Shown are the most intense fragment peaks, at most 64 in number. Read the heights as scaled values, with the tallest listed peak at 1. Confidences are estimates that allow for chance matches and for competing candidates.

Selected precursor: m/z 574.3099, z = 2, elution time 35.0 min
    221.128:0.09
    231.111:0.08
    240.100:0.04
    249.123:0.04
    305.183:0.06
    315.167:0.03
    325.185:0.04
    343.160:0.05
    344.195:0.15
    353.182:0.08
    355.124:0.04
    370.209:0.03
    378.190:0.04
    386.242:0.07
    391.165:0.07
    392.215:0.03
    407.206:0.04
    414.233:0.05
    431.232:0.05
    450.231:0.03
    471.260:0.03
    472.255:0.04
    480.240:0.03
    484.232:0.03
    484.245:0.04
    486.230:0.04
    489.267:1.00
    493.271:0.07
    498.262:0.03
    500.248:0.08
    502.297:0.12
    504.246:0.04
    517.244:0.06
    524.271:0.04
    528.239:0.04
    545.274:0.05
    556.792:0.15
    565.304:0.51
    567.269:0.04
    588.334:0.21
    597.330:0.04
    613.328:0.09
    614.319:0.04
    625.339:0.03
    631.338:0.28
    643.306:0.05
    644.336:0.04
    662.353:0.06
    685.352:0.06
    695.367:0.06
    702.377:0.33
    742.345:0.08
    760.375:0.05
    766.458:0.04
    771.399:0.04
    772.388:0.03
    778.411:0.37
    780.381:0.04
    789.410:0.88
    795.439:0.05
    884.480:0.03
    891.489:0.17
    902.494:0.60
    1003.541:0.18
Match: QQLFENIQK (99%)
Elemental formula: C51H82N14O16; Error: +1.7 ppm; Backbone bonds with an ion: 5 of 8; From protein: Orotidine 5'-phosphate decarboxylase (pyrF, A0AA95HK84); Residues: 4-12
Fragment matches:
  565.304 p-H2O 2+
  778.411 y6
  631.338 y5
  891.489 y7
  502.297 y4
  613.328 y5-H2O
  742.345 b6-H2O
  500.248 b4-NH3
  353.182 b3-NH3
  760.375 b6
  240.100 b2-NH3
  614.319 y5-NH3
  504.246 internal LFEN
  370.209 b3

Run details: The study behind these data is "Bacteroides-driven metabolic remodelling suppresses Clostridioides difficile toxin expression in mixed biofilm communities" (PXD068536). Source organism: Phocaeicola dorei CL02T00C15. Experimental condition: strain: CL02T00C15; medium: SAB+ broth. Proteins were subjected to digestion with trypsin. The instrument used was timsTOF Pro.